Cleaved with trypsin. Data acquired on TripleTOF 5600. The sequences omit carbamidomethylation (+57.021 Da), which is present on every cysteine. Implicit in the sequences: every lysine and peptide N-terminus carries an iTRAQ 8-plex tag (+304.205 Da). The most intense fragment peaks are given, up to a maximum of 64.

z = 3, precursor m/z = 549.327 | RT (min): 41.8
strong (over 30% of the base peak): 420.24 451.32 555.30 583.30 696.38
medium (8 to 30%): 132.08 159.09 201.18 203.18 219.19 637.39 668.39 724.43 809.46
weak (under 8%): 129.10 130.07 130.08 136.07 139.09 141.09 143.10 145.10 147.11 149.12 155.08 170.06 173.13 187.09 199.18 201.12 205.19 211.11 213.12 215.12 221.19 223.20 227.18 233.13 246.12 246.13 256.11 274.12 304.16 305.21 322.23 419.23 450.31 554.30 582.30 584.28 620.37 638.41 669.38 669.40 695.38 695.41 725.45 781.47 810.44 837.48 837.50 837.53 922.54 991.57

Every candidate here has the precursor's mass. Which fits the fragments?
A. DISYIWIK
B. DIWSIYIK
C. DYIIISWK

(C)

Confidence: 99%
Peaks accounted for:
  583.30 b2
  420.24 b1
  696.38 b3
  451.32 y1
  555.30 a2
  809.46 b4
  724.43 y3
  159.09 Imm-W
  668.39 a3
  637.39 y2
  136.07 Imm-Y
  305.21 cleaved tag
  837.50 y4
  781.47 a4
  620.37 y2-17
  991.57 b6-18
  173.13 internal-IS-28
  201.12 internal-IS
  922.54 b5